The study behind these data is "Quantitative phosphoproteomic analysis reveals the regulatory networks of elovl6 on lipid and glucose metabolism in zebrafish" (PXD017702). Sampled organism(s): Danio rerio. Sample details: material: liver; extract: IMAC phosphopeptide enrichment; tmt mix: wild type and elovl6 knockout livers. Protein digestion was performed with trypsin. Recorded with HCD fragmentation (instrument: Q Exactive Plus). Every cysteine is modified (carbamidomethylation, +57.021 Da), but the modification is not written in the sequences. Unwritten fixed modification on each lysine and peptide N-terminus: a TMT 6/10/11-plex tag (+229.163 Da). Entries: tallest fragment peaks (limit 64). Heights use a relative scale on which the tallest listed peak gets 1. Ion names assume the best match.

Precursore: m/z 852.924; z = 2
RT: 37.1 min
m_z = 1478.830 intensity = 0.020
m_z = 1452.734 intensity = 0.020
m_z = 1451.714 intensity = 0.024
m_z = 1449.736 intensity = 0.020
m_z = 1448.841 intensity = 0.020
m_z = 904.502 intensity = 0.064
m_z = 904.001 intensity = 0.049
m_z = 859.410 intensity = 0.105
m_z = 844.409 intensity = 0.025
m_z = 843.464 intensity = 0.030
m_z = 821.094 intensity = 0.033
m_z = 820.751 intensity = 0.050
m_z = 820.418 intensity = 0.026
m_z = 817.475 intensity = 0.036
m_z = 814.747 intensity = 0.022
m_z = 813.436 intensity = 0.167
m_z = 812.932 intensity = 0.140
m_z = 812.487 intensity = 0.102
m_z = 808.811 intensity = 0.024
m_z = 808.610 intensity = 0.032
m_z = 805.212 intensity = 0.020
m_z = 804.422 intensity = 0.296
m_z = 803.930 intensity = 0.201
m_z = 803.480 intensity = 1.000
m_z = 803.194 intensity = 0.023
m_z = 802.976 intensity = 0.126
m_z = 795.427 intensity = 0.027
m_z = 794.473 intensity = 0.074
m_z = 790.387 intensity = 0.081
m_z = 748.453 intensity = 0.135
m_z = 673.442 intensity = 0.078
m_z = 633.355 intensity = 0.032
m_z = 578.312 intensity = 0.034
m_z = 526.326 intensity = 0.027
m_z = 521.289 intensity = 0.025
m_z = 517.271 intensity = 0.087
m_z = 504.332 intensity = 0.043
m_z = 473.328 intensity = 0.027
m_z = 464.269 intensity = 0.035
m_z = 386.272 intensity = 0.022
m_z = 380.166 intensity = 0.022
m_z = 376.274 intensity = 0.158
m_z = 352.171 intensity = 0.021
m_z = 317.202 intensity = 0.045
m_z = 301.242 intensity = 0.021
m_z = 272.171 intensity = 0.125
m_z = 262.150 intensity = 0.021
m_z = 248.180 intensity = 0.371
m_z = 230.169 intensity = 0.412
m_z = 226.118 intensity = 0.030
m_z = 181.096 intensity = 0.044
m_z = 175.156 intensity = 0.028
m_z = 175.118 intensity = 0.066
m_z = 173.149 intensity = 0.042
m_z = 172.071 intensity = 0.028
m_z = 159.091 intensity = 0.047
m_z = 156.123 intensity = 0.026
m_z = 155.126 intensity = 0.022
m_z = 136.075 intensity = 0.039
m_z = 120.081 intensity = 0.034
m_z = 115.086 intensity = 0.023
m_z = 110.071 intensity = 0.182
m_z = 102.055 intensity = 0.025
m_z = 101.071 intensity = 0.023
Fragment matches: y_1 at 376.27, y_2 at 504.33, y_4 at 748.45, b_1 at 317.20, b_2 at 464.27, b_3 at 521.29, b_4 at 578.31, b_6 at 790.39, y_5-98 at 817.48, b_7-98 at 859.41, prec-98(2+) at 803.93, prec-17(2+) at 844.41, imm. Q at 101.07, imm. F at 120.08, intact tag at 230.17
Candidate peptides: {"SFGGPDS(+79.97)PFQK": "high"}
Chemical formula: C69[13C]8H116N15[15N]2O24P
Explained intensity: 26%
Bonds covered: 8 of 10
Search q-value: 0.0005
Protein match: Arf-GAP with SH3 domain, ANK repeat and PH domain-containing protein 3 (unm_sa1614, A0A8M2BGM9)
Organism: Danio rerio
Observed mass: 1703.833 Da
Order not shown by the fragments: P5-D6, P8-F9